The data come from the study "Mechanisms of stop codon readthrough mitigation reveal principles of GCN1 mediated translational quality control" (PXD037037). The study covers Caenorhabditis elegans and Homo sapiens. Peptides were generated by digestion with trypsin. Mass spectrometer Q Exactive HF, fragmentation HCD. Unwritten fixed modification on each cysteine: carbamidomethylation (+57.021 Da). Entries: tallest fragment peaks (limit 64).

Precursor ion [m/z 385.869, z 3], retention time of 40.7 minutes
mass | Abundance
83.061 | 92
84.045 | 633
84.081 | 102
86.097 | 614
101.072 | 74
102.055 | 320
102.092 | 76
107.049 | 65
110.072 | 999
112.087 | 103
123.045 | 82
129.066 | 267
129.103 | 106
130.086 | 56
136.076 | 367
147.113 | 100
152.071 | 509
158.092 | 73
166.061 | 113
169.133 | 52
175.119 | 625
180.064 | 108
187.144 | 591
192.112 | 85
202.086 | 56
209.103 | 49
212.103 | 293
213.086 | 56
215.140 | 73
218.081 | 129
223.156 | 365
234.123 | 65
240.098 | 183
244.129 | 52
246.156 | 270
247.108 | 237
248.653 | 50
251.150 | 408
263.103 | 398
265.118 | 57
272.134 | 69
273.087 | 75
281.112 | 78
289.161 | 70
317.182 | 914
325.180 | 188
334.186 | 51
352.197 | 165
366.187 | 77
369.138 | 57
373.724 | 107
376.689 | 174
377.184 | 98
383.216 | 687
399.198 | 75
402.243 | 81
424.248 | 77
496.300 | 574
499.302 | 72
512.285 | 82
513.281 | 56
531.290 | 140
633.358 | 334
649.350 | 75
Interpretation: no reliable match
Neutral mass: 1154.585 Da